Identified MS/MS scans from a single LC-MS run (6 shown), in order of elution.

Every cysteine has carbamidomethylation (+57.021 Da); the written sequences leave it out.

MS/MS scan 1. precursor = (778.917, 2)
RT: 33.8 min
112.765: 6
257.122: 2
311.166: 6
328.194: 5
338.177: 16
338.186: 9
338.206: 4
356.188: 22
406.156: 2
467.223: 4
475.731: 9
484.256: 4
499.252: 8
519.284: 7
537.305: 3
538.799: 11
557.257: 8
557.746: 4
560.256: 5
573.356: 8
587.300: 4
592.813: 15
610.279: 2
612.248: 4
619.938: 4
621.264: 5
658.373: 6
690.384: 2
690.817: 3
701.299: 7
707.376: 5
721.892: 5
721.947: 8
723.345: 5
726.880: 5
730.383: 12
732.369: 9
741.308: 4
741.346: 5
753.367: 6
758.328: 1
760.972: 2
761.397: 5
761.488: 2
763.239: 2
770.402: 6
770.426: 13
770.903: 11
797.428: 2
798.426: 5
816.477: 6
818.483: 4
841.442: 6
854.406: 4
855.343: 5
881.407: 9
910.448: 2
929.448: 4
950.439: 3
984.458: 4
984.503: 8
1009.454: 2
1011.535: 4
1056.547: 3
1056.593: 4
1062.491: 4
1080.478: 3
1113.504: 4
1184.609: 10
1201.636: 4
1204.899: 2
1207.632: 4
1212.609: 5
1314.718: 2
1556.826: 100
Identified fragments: y5 at 573.356; y7 +KD at 816.477; y10 +QQE at 1201.636; y11 +L at 1314.718; y12++ +Q at 721.892; b3 +NQL at 356.188; b4 +Q at 484.256; b6 +QE at 741.346; b8 +KD at 984.458; b9 +E at 1113.504; b9++ at 557.257; y9-NH3 at 1056.547; y10-NH3 at 1184.609; y10-NH3++ at 592.813; b3-H2O at 338.186; b4-NH3 at 467.223; b6-H2O at 723.345; a3 at 328.194; prec-NH3++ at 770.402; prec at 1556.826
Call: NQLQQEKDELLAK
Certainty: 99%

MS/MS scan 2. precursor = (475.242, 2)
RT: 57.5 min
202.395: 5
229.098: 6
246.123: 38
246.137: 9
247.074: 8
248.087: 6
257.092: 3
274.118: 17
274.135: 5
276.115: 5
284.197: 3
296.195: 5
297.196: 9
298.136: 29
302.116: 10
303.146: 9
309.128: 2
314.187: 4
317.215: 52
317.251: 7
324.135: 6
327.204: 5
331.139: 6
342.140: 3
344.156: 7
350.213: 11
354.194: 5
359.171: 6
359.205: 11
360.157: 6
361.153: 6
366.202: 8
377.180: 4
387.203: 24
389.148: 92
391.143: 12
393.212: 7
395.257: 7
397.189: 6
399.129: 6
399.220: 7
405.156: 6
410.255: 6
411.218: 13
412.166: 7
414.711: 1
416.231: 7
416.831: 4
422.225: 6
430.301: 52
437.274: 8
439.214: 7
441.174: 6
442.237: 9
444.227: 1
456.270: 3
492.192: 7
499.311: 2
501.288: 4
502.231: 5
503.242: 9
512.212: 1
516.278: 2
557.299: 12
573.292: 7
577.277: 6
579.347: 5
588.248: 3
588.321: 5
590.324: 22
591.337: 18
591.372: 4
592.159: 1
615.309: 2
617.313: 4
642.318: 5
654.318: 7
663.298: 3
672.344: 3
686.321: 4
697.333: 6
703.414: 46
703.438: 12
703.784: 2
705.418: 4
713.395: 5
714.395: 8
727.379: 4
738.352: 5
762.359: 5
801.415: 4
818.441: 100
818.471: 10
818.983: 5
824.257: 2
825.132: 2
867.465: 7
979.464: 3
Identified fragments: y3 +LGK at 317.215; y4 +L at 430.301; y5 +C at 590.324; y6 +L at 703.414; y7 +D at 818.441; b2 +MD at 247.074; b3 +L at 360.157; y7-NH3 at 801.415; internal-LLG at 284.197; internal-LCL at 387.203; internal-DLC at 389.148; internal-CLLG at 444.227; internal-DLCL at 502.231
Call: MDLCLLGK
Certainty: 95%

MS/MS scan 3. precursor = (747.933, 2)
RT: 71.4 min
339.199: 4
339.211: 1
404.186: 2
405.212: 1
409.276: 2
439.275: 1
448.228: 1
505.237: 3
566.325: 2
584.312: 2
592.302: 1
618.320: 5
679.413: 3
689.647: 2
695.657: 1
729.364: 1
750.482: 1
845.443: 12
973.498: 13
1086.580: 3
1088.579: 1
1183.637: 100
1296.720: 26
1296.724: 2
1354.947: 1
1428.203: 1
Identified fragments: y4 at 404.186; y5 +T at 505.237; y6 +L at 618.320; y8 +VQ at 845.443; y9 +Q at 973.498; y10 +L at 1086.580; y11 +P at 1183.637; y12 +I at 1296.724; b4 at 409.276; y7-NH3 at 729.364; internal-PLQ at 339.199; internal-PLQVQ at 566.325; internal-PLQVQL at 679.413
Call: VVIPLQVQLTGGDR
Certainty: 99%

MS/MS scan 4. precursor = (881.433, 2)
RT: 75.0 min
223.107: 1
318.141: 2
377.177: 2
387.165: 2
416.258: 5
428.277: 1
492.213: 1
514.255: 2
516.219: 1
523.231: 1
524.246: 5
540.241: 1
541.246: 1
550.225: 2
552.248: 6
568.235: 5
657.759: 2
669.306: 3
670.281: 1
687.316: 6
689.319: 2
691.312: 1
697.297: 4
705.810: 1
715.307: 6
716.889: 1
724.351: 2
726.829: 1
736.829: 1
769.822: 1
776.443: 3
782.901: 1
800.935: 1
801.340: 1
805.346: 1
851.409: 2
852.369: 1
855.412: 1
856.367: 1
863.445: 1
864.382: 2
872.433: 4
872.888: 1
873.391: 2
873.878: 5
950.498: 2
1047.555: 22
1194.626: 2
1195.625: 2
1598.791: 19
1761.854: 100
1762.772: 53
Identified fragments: y7 at 776.443; y9 +SS at 950.498; y10 +P at 1047.555; y11 +F at 1194.626; y15 at 1598.791; b3 +YPG at 318.141; b5 +SY at 568.235; b6 +F at 715.307; b4-H2O at 387.165; b5-H2O at 550.225; b6-H2O at 697.297; a5 at 540.241; a6 at 687.316; prec-H2O++ at 872.433; prec at 1761.854; y11 isotope at 1195.625
Call: YPGSYFPSSGFGQLVR
Certainty: 90%

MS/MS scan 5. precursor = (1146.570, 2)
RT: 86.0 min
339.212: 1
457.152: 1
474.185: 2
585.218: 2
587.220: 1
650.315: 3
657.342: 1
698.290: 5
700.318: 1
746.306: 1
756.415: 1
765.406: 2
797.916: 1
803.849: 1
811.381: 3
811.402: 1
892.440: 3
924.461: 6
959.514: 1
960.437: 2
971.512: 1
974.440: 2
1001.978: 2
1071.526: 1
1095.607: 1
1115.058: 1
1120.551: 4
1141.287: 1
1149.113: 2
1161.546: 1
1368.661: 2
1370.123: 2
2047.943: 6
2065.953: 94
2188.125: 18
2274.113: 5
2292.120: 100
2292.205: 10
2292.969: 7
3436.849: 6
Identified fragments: y5 at 650.315; y7 +EL at 892.440; y9 +EV at 1120.551; y11 +FT at 1368.661; y17 at 2065.953; b7 at 811.381; b8 +I at 924.461; b9 +F at 1071.526; y17-H2O at 2047.943; prec at 2292.120; internal-PEDD at 457.152
Call: LIPEDDQIFTEVELNM[Oxidation]LEK
Certainty: 90%

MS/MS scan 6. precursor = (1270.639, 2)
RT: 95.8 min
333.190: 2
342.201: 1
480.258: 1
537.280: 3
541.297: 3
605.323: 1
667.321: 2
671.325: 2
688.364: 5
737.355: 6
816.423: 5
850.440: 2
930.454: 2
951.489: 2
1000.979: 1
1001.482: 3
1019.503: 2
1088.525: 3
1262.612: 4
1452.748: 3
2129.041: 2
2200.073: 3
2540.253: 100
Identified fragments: y2 +WK at 333.190; y3 +F at 480.258; y4 +G at 537.280; y6 +AE at 737.355; y7 +L at 850.440; y8 +T at 951.489; y12 at 1452.748; b3 +VEL at 342.201; b5 +AQ at 541.297; b6 +F at 688.364; b7 +Q at 816.423; b8 +N at 930.454; b10 +SA at 1088.525; prec at 2540.253
Call: VELAQFQNSAPQYLTLAEGFWK
Certainty: 99%

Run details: The study characterises the proteome of rainbow trout coelomic fluid and looks for proteins that explain why salmonid eggs stay viable after ovulation. Coelomic fluid from three salmonid species was compared with ovarian fluid from non-salmonid fishes. Rainbow trout coelomic fluid was also fractionated by gel filtration and anion exchange, and the fractions that preserved egg viability were analysed. Proteins were cut into peptides with trypsin. Measurements were performed with timsTOF Pro as the instrument.